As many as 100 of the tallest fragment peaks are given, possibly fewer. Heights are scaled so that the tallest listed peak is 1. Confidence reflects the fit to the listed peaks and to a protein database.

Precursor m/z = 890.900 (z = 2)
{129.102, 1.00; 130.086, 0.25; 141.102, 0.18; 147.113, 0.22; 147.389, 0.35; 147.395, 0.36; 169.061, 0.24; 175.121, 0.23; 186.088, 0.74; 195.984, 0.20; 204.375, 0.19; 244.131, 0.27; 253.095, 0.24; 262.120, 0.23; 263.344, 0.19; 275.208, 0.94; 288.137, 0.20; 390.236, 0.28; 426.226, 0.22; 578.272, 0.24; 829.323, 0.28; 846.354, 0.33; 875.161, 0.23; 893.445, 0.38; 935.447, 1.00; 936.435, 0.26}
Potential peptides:
  GQFNFDHPDAFDDKK: 0.90
Modifications: none
Cleavages seen: 5 of 14
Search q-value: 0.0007
Order taken from the database: G1-Q2, F3-H7, P8-D12
Fragment matches: 129.10 [y1-18]; 130.09 [y1-17]; 147.11 [y1]; 169.06 [b2-17]; 186.09 [b2]; 244.13 [int. DK]; 253.10 [int. DH]; 262.12 [int. FN]; 275.21 [y2]; 390.24 [y3]; 829.32 [b7-17]; 846.35 [b7]; 935.45 [y8]

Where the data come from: The study covers Spodoptera frugiperda and Trichoplusia ni. Conditions of this sample: strain: High Five; material: cells; extract: tryptic peptides, high pH reversed-phase prefractionated; method: MaxQuant Andromeda peak list, HCD FTMS. Digestion: trypsin. Fragment peaks have been charge-reduced to 1+ wherever their charge could be determined.